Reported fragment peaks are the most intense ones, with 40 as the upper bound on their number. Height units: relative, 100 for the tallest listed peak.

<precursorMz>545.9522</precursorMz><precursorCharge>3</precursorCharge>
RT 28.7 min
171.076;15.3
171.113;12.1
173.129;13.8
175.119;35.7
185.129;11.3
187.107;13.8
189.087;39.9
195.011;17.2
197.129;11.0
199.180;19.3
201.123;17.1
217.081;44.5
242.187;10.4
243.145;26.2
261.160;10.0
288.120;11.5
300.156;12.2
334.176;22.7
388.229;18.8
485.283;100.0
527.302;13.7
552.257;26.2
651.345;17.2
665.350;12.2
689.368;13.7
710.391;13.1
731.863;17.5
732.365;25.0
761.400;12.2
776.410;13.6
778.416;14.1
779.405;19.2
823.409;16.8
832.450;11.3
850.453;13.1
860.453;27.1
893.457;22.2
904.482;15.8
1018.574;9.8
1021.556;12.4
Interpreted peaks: 552.257 y6 | 665.350 y7 +L | 778.416 y8 +L | 893.457 y9 +D | 1021.556 y10 +K | 710.391 y14 2+ | 217.081 b2 +SE | 288.120 b3 +A | 761.400 y8-NH3 | 189.087 a2 | 300.156 ALD internal
Rank 1: SEALDVKDLLGSSSSK, 90%
Modified residues: none
Calculated mass: 1634.8363 Da
Precursor error: -0.9 ppm
Share of listed intensity explained: 28%
Bonds covered: 7 of 15
From protein: Aminopeptidase (LOC107820013, A0A1S4CL94)
Residues: 513-528
Observed mass: 1634.835 Da
Order not fixed by the main ion series: S1-E2, L4-V6, G11-K16

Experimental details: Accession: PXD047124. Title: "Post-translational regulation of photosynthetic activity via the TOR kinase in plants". The sample comes from Nicotiana benthamiana. Conditions of this sample: material: leaf; treatment: AZD-8055 (TOR inhibitor); dose: 10 µM. The protein sample was treated with trypsin for digestion. The spectra come from Q Exactive, and fragmentation was by HCD.